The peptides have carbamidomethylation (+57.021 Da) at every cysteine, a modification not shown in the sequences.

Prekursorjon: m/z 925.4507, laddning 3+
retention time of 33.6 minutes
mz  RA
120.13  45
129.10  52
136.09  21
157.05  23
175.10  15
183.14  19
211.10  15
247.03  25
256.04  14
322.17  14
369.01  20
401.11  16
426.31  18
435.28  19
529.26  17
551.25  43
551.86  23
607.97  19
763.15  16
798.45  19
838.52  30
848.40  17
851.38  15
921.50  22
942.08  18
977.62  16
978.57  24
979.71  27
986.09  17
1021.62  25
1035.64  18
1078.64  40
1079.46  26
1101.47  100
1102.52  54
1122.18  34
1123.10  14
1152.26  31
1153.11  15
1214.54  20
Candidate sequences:
1. GVMDESGEQFVAYFLPTEQTLEKR, probability 0.90
Modified residues: none | Chemical formula: C123H188N30O41S | Monoisotopic mass: 2773.3269 Da | Share of listed intensity explained: 53% | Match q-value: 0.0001 | Protein match: RNA polymerase II-associated factor 1 homolog (atms, Q9VN55) | Taxon: Drosophila melanogaster | Neutral mass: 2773.330 Da | Stretches of unproven order: G1-V2, M3-E5, G7-Q9, Y13-F14, P16-K23
Fragment ions: 120.13 is F immonium | 129.10 is a2 | 136.09 is Y immonium | 157.05 is b2 | 175.10 is y1 | 551.25 is y9^2+ | 607.97 is y10^2+ | 763.15 is y12^2+ | 798.45 is y13^2+ | 848.40 is y14^2+ | 921.50 is y15^2+ | 1078.64 is y18^2+ | 1101.47 is y9 | 1102.52 is y9 13C | 1122.18 is y19^2+ | 1214.54 is y10

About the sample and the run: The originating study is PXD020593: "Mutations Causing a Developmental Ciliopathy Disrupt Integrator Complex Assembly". Species listed for the study: Drosophila melanogaster and Homo sapiens. Experimental condition: strain: S2. Digestion of the proteins employed trypsin. Mass spectrometer: Orbitrap Fusion. Low-resolution MS/MS; allow 0.5 m/z on fragment masses.